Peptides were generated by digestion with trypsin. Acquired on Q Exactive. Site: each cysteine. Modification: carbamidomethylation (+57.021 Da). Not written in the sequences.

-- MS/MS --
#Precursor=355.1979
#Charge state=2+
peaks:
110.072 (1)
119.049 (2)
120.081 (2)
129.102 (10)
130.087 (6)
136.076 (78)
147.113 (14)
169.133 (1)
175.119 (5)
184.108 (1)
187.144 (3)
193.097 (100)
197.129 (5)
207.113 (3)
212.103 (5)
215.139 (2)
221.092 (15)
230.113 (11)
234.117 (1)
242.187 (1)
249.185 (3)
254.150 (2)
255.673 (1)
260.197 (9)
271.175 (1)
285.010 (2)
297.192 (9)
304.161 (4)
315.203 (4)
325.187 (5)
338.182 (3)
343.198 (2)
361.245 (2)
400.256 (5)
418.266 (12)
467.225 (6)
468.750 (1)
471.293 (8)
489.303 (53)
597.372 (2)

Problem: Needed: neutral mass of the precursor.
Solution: It comes to 708.381 Da, via (m/z − 1.00728) × 2.

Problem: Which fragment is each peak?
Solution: 147.113 (y(1)), 260.197 (y(2)), 361.245 (y(3)), 418.266 (y(4)), 489.303 (y(5)), 221.092 (b(2)), 129.102 (y(1)-H2O), 130.087 (y(1)-NH3), 242.187 (y(2)-H2O), 400.256 (y(4)-H2O), 471.293 (y(5)-H2O), 193.097 (a(2)), 187.144 (TI-CO internal), 197.129 (TI-H2O internal), 212.103 (AGT-H2O internal), 215.139 (TI internal), 230.113 (AGT internal), 343.198 (AGTI internal), 136.076 (Imm-Y)

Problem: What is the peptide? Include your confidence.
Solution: GYAGTIK
Conf.: 99%